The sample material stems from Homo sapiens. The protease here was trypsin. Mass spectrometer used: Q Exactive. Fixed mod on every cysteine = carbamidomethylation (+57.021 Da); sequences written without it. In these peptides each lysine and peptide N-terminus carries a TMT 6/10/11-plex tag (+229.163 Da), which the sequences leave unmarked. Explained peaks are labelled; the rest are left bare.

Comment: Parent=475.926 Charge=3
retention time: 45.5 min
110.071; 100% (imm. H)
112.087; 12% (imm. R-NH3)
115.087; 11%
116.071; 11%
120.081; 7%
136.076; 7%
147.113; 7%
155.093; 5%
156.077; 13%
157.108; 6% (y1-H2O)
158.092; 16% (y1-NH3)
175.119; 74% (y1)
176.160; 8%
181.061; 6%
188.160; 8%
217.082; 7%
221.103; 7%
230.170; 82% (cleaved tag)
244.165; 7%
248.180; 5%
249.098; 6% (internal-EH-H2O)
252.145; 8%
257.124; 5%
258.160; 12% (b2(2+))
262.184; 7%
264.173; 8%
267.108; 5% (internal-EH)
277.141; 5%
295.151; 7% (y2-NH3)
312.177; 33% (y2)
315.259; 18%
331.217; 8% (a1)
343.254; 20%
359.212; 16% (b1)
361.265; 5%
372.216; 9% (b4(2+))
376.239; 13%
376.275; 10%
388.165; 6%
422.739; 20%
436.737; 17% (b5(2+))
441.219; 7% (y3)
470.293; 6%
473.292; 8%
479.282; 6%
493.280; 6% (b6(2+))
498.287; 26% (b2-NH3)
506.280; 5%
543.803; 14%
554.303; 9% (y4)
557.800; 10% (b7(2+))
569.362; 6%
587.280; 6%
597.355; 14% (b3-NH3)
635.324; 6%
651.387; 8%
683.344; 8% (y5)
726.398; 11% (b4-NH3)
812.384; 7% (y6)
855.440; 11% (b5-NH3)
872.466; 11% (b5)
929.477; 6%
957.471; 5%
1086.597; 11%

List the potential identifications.
#1 ERVEELEHR (firm)